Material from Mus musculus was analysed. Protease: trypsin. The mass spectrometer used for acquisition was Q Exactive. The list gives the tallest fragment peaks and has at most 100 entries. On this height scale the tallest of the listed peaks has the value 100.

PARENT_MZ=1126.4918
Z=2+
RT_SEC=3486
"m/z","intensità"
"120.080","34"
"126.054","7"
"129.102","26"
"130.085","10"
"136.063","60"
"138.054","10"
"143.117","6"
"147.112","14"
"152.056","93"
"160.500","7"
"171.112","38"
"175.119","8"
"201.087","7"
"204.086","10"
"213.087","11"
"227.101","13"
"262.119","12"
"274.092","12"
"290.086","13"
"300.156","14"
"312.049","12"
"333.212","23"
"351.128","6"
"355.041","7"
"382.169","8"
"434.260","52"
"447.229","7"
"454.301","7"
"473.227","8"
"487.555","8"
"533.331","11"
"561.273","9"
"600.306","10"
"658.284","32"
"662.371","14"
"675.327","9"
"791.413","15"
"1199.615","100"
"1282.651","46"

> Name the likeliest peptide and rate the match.
VAEFNNVT[+79.9663]PLS[+79.9663]EEEVTSVK
Chance of being right: 0.99

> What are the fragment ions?
mz,ion
120.080,imm F
129.102,y(1)-H2O+
130.085,y(1)-NH3+
143.117,a(2)+
147.112,y(1)+
171.112,b(2)+
201.087,int AE
262.119,int FN
300.156,b(3)+
333.212,y(3)+
434.260,y(4)+
447.229,b(4)+
533.331,y(5)+
561.273,b(5)+
600.306,y(11)-H3PO4++
658.284,b(6)-NH3+
662.371,y(6)+
791.413,y(7)+
1199.615,y(11)-H3PO4+

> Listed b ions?
b2, b3, b4 and b5.

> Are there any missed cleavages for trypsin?
Missed sites: 0.